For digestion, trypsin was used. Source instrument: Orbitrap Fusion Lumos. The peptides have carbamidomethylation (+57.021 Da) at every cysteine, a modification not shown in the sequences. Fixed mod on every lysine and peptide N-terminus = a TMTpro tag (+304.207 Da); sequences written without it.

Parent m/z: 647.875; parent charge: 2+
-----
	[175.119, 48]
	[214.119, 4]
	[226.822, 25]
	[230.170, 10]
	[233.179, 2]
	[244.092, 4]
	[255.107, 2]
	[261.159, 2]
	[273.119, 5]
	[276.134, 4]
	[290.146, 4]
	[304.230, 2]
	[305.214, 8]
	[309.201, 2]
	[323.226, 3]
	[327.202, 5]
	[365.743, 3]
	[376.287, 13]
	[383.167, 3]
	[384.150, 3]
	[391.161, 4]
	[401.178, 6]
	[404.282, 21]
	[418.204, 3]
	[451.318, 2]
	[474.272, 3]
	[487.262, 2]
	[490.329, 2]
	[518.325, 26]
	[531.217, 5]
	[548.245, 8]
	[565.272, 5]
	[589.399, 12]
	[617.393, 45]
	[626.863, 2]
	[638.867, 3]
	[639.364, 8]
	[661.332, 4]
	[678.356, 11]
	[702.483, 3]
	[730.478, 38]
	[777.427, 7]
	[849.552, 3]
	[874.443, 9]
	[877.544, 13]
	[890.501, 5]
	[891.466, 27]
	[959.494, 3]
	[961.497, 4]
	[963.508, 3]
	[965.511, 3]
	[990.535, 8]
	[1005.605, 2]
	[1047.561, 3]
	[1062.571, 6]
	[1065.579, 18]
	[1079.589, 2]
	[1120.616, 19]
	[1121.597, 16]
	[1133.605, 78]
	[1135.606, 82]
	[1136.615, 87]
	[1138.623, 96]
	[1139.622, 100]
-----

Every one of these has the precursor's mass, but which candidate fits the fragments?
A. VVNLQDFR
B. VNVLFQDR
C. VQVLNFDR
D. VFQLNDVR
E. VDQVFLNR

Option B. Matched b and y fragment ions: 8 for A, 13 for B, 7 for C, 4 for D and 4 for E.

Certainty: 99%
Marked peaks: y1 = 175.119; y2 = 290.146; y3 = 418.204; y4 = 565.272; y5 = 678.356; y6 = 777.427; y7 = 891.466; b1 = 404.282; b2 = 518.325; b3 = 617.393; b4 = 730.478; b5 = 877.544; b6 = 1005.605; y2-NH3 = 273.119; y3-NH3 = 401.178; y4-NH3 = 548.245; y5-NH3 = 661.332; y7-NH3 = 874.443; a1 = 376.287; a2 = 490.329; a3 = 589.399; a4 = 702.483; a5 = 849.552; precursor-H2O++ = 638.867; precursor-NH3++ = 639.364; internal NVL = 327.202; internal FQD = 391.161; internal NVLF = 474.272; cleaved tag = 305.214